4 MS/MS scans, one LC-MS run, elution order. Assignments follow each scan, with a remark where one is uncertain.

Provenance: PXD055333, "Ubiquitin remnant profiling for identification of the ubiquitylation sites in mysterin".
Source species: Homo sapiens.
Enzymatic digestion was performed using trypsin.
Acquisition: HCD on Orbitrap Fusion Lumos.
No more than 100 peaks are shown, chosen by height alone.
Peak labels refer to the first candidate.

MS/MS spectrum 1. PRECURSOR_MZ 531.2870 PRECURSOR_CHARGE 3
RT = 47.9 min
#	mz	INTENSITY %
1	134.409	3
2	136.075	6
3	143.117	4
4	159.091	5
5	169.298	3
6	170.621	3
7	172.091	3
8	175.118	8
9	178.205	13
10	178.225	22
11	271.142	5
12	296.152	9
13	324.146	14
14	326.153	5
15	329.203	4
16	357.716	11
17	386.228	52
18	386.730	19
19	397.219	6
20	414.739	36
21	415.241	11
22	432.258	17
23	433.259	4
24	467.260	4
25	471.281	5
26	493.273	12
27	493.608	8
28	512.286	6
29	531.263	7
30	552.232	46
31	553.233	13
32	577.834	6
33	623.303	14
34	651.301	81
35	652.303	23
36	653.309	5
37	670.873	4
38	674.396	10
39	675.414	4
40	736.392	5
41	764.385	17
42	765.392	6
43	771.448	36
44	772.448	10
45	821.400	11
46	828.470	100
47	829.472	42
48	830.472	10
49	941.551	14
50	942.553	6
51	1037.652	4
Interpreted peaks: 175.118 y1 +R, 432.258 y4 +SVA, 674.396 y5 +K[GG], 771.448 y6 +P, 386.228 y6++, 828.470 y7 +G, 414.739 y7++, 941.551 y8 +L, 471.281 y8++, 577.834 y10++ +NV, 324.146 b2 +HW, 552.232 b5 +GGN, 651.301 b6 +V, 326.153 b6++, 764.385 b7 +L, 821.400 b8 +G, 296.152 a2, 623.303 a6, 736.392 a7, 271.142 internal GNV, 397.219 internal GPK[GG], 159.091 imm W, 386.730 y6++ isotope, 415.241 y7++ isotope, 433.259 y4 isotope, 553.233 b5 isotope, 652.303 b6 isotope, 653.309 b6 2nd isotope, 765.392 b7 isotope, 772.448 y6 isotope, 829.472 y7 isotope, 830.472 y7 2nd isotope, 942.553 y8 isotope
Shortlist: {"HWGGNVLGPK[GG]SVAR": "confident, 99%"}
Modifications: a diglycine remnant of ubiquitin on K10; Theoretical neutral mass: 1590.8379 Da; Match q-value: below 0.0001

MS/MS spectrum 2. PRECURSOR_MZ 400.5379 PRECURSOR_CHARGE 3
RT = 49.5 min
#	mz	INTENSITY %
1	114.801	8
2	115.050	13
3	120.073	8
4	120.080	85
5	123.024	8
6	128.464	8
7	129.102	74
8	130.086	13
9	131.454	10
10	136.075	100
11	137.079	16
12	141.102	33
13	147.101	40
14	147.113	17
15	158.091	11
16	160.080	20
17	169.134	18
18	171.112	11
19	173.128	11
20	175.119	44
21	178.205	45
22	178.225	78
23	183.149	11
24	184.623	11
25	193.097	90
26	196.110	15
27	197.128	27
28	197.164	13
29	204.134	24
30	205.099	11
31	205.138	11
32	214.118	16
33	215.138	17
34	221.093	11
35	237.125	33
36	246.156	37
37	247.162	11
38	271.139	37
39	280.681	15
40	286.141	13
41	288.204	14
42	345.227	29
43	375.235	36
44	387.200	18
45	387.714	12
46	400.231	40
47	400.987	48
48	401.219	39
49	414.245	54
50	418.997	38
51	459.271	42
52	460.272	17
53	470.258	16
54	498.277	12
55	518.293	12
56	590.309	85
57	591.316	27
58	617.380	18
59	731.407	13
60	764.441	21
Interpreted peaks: 175.119 y1 +R, 246.156 y2 +A, 345.227 y3 +V, 459.271 y4 +N, 590.309 y5 +M, 221.093 b2 +GY, 158.091 y1-NH3, 193.097 a2, 120.080 imm F, 136.075 imm Y, 137.079 imm Y isotope, 247.162 y2 isotope, 460.272 y4 isotope, 591.316 y5 isotope
Shortlist: {"GYFK[GG]MNVAR": "confident, 99%"}
Modifications: a diglycine remnant of ubiquitin on K4; Theoretical neutral mass: 1198.5917 Da; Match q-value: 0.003

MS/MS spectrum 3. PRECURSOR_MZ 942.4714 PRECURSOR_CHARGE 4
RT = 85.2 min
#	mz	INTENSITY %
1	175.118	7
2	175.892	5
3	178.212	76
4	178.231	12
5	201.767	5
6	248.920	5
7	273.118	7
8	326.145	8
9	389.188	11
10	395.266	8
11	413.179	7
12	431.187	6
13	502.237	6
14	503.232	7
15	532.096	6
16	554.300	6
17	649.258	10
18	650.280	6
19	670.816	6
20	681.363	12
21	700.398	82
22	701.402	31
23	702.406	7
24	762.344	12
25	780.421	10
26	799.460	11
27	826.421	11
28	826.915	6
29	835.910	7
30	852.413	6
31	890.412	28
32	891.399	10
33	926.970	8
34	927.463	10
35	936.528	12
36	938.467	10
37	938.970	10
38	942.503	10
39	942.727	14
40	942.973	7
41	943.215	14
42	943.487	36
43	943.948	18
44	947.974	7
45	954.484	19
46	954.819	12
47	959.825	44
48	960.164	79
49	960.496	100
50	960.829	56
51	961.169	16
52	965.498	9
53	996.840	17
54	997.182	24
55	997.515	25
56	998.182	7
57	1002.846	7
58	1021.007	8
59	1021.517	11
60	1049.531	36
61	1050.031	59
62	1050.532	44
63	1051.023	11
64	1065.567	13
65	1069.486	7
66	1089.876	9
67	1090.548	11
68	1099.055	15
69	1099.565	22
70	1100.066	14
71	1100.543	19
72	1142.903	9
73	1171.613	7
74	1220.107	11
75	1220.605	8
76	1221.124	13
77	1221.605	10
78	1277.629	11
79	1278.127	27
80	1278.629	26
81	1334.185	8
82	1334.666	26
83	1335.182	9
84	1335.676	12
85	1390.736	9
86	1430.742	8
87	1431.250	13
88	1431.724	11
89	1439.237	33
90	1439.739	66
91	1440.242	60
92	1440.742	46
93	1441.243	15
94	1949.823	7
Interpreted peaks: 175.118 y1 +R, 700.398 y6, 799.460 y7 +V, 936.528 y8 +H, 1065.567 y9 +E, 826.421 y14++, 1021.007 y16++ +FK[GG], 1049.531 y17++ +G, 1099.055 y18++ +V, 1220.107 y20++ +NQ, 1277.629 y21++ +D, 1334.185 y22++ +L, 1390.736 y23++ +L, 927.463 y23+++, 1439.237 y24++ +P, 959.825 y24+++, 273.118 b4, 431.187 b6 +AS, 649.258 b8 +AM[Oxidation], 762.344 b9 +L, 890.412 b10 +Q, 1100.543 b12 +PL, 938.467 y15-H2O++, 1090.548 y18-NH3++, 1430.742 y24-NH3++, 326.145 b5-H2O, 413.179 b6-H2O, 1050.031 b20-NH3++, 701.402 y6 isotope, 702.406 y6 2nd isotope, 938.970 y15-H2O++ isotope, 960.164 y24+++ isotope, 960.496 y24+++ 2nd isotope, 960.829 y24+++ 3rd isotope, 1021.517 y16++ isotope, 1050.532 b20-NH3++ isotope, 1099.565 y18++ isotope, 1100.066 y18++ 2nd isotope, 1220.605 y20++ isotope, 1278.127 y21++ isotope, 1278.629 y21++ 2nd isotope, 1431.250 y24-NH3++ isotope, 1439.739 y24++ isotope, 1440.242 y24++ 2nd isotope, 1440.742 y24++ 3rd isotope
Shortlist: {"AGGSASAM[Oxidation]LQPLLDNQVGFK[GG]NMQNVEHVPLSLDR": "confident, 99%"}
Modifications: oxidation on M8 and a diglycine remnant of ubiquitin on K20; Theoretical neutral mass: 3765.8567 Da; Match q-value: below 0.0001

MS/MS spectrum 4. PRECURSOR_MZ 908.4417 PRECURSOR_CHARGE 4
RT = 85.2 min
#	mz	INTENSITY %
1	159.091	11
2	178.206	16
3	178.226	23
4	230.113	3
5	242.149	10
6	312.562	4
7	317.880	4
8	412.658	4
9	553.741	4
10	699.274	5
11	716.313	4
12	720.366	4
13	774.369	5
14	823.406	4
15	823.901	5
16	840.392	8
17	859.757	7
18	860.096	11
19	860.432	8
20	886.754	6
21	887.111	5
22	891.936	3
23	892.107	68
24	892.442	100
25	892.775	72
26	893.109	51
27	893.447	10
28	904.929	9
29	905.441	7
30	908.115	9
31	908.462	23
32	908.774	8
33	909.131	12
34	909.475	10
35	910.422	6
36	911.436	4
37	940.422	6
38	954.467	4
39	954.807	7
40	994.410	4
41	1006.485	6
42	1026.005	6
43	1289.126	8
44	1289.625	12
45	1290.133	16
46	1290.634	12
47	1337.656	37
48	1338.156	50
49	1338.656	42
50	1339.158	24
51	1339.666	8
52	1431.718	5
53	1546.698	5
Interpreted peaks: 1546.698 y14, 823.406 y15++ +V, 904.929 y16++ +Y, 1026.005 y17++ +K[GG], 1289.126 y22++, 859.757 y22+++, 1337.656 y23++ +P, 892.107 y23+++, 242.149 b2 +IQ, 940.422 b9-NH3, 159.091 imm W, 823.901 y15++ isotope, 860.096 y22+++ isotope, 860.432 y22+++ 2nd isotope, 892.442 y23+++ isotope, 892.775 y23+++ 2nd isotope, 893.109 y23+++ 3rd isotope, 1289.625 y22++ isotope, 1290.133 y22++ 2nd isotope, 1290.634 y22++ 3rd isotope, 1338.156 y23++ isotope, 1338.656 y23++ 2nd isotope, 1339.158 y23++ 3rd isotope
Shortlist: {"IQNSGAEAWPPGVC[Carbamidomethyl]LK[GG]YVGGDQFGHVNMVMVR": "possible, 60%", "something unlisted": "possible, 40%"}